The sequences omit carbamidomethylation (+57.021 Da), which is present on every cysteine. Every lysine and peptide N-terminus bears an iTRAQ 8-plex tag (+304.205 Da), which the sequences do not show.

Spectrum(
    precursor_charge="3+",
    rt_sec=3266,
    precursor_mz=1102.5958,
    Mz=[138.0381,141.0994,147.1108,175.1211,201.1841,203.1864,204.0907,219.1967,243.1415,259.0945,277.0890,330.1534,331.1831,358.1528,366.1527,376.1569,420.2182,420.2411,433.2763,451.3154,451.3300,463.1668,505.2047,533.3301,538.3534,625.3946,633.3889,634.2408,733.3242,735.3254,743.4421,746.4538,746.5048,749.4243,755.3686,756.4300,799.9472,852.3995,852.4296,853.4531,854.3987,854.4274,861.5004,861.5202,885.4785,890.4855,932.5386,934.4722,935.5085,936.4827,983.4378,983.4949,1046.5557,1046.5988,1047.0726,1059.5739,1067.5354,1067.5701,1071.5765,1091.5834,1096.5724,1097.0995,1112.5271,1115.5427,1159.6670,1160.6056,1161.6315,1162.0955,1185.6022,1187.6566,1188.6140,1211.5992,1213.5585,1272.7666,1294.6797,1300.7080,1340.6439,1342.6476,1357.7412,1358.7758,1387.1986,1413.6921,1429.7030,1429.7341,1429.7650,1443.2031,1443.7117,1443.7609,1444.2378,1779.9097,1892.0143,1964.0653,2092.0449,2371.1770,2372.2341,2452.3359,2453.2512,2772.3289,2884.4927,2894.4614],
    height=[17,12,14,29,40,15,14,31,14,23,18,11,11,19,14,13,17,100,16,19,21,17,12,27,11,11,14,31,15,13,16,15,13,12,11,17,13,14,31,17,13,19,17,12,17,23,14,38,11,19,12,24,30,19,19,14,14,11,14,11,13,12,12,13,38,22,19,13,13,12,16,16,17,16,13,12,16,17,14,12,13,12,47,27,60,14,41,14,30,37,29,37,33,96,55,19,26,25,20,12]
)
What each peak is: 433.2763 [b1], 451.3154 [y1], 538.3534 [y2], 625.3946 [y3], 633.3889 [b3], 756.4300 [y4], 861.5004 [b5], 885.4785 [y5], 932.5386 [b6], 1046.5988 [b8], 1071.5765 [y7], 1096.5724 [precursor-H2O+++], 1159.6670 [b9], 1272.7666 [b10], 1429.7341 [y11]
ID: QSLIN[Deamidated]AGGIIEQSFLPGGFSVEMSSK (highly likely)
Modifications: deamidation on N5
Chemical formula: C133[13C]14H237N35[15N]2O46S
Monoisotopic mass: 3304.7475 Da
Error: +5.5 ppm
Intensity explained: 13%
Bond coverage: 14 of 25
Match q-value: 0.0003
Neutral mass: 3304.766 Da

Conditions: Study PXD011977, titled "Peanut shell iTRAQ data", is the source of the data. Source species: Arachis hypogaea. The sample: run type: fraction series; material: shell; extract: high-pH reversed-phase peptide fraction; itraq channels: mixed treatment conditions. Proteins were proteolysed with trypsin. The data come from TripleTOF 5600.